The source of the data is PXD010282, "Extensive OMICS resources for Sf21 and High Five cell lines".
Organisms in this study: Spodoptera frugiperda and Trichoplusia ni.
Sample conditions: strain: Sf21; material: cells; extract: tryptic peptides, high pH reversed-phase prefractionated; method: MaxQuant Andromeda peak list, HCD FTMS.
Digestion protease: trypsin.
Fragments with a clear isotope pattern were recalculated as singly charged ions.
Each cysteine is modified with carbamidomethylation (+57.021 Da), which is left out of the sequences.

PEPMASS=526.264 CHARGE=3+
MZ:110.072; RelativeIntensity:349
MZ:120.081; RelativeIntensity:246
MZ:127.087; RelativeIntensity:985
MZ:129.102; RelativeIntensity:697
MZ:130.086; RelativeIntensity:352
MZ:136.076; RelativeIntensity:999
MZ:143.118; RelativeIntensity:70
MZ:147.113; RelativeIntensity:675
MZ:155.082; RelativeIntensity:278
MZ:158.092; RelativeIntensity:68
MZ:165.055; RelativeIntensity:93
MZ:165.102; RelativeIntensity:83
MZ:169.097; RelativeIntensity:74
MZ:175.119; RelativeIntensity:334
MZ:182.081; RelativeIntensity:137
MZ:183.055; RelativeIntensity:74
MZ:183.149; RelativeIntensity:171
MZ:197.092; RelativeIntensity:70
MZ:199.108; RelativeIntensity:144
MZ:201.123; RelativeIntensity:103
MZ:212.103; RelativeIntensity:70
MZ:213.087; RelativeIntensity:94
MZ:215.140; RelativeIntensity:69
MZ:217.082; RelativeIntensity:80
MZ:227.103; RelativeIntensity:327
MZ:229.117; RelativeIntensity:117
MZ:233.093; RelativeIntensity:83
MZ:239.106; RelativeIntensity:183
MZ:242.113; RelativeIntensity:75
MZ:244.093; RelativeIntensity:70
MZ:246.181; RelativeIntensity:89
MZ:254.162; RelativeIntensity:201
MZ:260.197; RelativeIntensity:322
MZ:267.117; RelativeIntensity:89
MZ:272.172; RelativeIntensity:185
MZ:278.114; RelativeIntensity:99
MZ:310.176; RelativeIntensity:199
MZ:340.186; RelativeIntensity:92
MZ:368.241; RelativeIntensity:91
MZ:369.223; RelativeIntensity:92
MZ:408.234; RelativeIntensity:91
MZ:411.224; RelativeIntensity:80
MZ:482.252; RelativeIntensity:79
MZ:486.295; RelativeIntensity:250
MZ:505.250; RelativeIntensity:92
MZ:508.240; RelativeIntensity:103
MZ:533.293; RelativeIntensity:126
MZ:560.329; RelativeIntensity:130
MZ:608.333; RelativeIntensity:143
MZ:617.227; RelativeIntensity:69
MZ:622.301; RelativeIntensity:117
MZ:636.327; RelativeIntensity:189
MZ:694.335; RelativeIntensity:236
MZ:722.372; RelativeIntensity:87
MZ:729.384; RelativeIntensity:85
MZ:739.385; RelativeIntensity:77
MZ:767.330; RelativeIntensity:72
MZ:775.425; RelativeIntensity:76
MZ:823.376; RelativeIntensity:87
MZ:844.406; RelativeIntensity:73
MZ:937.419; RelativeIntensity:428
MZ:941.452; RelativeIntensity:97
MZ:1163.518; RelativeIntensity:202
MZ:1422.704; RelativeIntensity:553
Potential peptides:
1. GPPRPMPDENPELK (very high, 99%)
Formula: C68H109N19O22S | Backbone bonds with an ion: 8 of 13 | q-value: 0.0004 | Measured neutral mass: 1575.770 Da | Stretches of unproven order: G1-P2, P3-R4, P5-M6, E9-N10, P11-E12
Explained peaks: 127.09 a2, 129.10 y1-H2O, 130.09 y1-NH3, 147.11 y1, 155.08 b2, 260.20 y2, 340.19 PEL internal, 408.23 b4, 482.25 PRPM internal, 486.30 y4, 608.33 a6, 636.33 b6, 694.34 PRPMPD internal, 729.38 y6, 844.41 y7, 941.45 y8, 1422.70 y12